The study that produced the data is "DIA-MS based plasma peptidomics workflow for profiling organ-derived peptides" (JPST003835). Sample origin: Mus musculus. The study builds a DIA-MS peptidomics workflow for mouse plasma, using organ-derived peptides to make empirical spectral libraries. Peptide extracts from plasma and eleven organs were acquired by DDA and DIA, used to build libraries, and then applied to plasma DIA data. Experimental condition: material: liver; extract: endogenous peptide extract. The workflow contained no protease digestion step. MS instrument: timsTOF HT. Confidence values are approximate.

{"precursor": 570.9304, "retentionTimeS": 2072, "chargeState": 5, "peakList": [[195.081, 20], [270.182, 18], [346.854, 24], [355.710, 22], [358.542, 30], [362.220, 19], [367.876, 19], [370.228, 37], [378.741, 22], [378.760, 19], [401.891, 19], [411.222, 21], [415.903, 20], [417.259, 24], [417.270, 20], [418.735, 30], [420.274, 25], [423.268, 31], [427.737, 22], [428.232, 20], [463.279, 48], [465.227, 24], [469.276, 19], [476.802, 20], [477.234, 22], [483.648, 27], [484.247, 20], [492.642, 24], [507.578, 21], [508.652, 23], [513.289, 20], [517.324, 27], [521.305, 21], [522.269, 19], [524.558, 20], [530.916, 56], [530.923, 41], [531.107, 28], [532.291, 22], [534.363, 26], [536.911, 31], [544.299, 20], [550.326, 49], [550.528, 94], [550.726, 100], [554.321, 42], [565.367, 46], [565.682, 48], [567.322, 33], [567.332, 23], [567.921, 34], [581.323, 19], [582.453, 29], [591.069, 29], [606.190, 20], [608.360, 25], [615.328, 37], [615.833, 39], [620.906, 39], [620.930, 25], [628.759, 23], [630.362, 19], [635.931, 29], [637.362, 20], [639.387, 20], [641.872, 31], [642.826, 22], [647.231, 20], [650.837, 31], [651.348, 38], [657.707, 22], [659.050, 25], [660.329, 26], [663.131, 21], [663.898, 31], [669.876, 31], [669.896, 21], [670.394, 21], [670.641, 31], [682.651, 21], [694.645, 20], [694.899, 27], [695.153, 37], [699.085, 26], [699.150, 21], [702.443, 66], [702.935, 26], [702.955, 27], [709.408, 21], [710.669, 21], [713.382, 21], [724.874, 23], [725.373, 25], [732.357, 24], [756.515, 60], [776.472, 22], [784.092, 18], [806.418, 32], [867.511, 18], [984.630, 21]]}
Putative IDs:
- RFIHGKDVFEAFYKKDLAKRLLVG (90%)
Modified residues: none
Chemical formula: C135H212N36O32
Calculated mass: 2849.6068 Da
Precursor mass error: +3.1 ppm
Matched intensity: 19%
Cleavages seen: 10 of 23
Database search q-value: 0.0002
Protein: Cullin-4A (Cul4a, Q3TCH7)
Position in protein: 441-464
Neutral mass: 2849.616 Da
Ions assigned:
* 270.182 = y3-H2O
* 370.228 = b6++
* 378.760 = y7++
* 417.259 = b3
* 418.735 = b7-H2O++
* 427.737 = b7++
* 554.321 = b4
* 567.322 = parent-H2O^5
* 615.328 = b10++
* 615.833 = b10++ M+1
* 620.906 = y11++
* 650.837 = b11++
* 702.443 = y12++
* 756.515 = y7
* 867.511 = y15-NH3++
* 984.630 = y9